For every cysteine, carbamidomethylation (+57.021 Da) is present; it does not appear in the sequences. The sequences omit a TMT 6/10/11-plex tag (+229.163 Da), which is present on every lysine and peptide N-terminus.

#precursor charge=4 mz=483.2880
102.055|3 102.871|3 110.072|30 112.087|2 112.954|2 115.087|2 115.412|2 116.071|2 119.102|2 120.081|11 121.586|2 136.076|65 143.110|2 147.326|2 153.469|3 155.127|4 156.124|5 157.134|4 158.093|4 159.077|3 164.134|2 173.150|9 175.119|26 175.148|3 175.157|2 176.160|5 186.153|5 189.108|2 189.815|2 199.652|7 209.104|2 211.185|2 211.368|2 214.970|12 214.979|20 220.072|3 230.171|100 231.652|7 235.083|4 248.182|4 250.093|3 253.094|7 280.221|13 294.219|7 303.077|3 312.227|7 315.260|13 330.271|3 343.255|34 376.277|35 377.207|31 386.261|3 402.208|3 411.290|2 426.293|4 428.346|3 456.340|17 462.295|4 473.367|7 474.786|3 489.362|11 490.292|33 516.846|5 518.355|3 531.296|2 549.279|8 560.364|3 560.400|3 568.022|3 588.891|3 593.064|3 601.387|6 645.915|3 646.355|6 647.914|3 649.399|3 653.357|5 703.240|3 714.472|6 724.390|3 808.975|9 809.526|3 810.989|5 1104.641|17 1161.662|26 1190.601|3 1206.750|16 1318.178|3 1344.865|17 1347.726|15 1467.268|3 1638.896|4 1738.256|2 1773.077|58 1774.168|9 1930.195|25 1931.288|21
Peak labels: imm Y at 136.076, cleaved tag at 230.171, y1 at 376.277, b1 at 377.207, b2-CH4SO at 426.293, a2 at 462.295, y2 at 489.362, b2 at 490.292, y5^2 at 516.846, y6^2 at 560.364, y3 at 560.400, b3 at 653.357, b4 at 724.390, y7 at 1206.750
Top candidate: M(+15.99)IYASSKDAIK (prob. 99%)
Elemental formula: C78[13C]12H151N16[15N]3O24S
Calculated mass: 1929.1214 Da
Precursor error: +0.8 ppm
Matched intensity: 34%
Bond coverage: 9 of 10
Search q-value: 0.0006

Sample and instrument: The sample was prepared from Homo sapiens. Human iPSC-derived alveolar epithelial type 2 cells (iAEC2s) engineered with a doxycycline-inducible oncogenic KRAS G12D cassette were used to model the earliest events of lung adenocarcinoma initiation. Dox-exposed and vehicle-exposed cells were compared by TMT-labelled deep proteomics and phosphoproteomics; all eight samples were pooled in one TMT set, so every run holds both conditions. Experimental condition: strain: iPSC line with NKX2-1 GFP and SFTPC tdTomato reporters; material: iPSC-derived alveolar epithelial type 2 cells; genotype: doxycycline-inducible KRAS G12D in AAVS1; extract: whole proteome; tmt mix: doxycycline vs vehicle. Digested with trypsin. Instrument of acquisition: Q Exactive HF-X. Fragments with a clear isotope pattern were recalculated as singly charged ions.